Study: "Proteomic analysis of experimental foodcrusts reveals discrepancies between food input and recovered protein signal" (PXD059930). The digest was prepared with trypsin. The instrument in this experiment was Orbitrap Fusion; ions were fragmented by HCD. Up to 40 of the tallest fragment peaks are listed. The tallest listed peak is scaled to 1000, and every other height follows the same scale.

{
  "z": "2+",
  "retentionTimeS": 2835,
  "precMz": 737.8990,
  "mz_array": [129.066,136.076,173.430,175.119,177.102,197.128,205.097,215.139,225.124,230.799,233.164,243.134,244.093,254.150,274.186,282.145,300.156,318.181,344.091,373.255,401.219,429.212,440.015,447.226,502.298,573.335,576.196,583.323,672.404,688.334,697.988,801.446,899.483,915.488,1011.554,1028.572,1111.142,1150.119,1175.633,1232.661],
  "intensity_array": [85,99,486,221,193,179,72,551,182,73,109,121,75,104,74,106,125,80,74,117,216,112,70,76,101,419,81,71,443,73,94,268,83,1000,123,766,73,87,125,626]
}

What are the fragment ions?
175.119,y1
274.186,y2
373.255,y3
502.298,y4
573.335,y5
672.404,y6
801.446,y7
915.488,y8
1028.572,y9
1175.633,y10
1232.661,y11
243.134,b2
300.156,b3
447.226,b4
1011.554,y9-NH3
225.124,b2-H2O
282.145,b3-H2O
429.212,b4-H2O
215.139,a2
177.102,internal GF-CO
205.097,internal GF
244.093,internal NE
318.181,internal IGF

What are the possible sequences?
1) EIGFLNEVAEVVR [98%]